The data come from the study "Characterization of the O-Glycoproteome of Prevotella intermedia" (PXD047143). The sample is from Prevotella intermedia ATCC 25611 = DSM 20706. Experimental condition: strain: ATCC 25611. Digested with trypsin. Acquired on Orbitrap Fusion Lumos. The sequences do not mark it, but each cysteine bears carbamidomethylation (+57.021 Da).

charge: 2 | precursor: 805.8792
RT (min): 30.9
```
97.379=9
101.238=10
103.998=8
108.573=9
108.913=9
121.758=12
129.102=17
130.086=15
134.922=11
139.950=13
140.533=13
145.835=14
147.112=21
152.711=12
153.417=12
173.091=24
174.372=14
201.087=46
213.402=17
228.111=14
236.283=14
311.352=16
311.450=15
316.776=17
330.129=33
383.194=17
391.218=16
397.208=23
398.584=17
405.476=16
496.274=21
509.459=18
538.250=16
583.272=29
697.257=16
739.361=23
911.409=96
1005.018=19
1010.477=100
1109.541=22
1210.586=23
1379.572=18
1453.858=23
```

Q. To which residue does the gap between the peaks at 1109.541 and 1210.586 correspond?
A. gap=101.045; residue=threonine (T); residue mass=101.048

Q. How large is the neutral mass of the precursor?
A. 1609.744 Da, where the mass equals 2 times (m/z − 1.00728).

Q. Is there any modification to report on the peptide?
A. The answer is no.

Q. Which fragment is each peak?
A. y9 (1010.477), y8 (911.409), b2 (201.087), b3 (330.129), b6-H2O (583.272), a2 (173.091), y3 (397.208), y6 (739.361), y11 (1210.586), y10 (1109.541), y4 (496.274), y1 (147.112), y1-H2O (129.102), y1-NH3 (130.086)

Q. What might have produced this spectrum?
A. AEEATVVGDNEVSYK (prob. 99%)

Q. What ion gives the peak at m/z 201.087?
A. The peak at m/z 201.087 is the ion b2, which here means the first 2 residues (AE), charge 1+.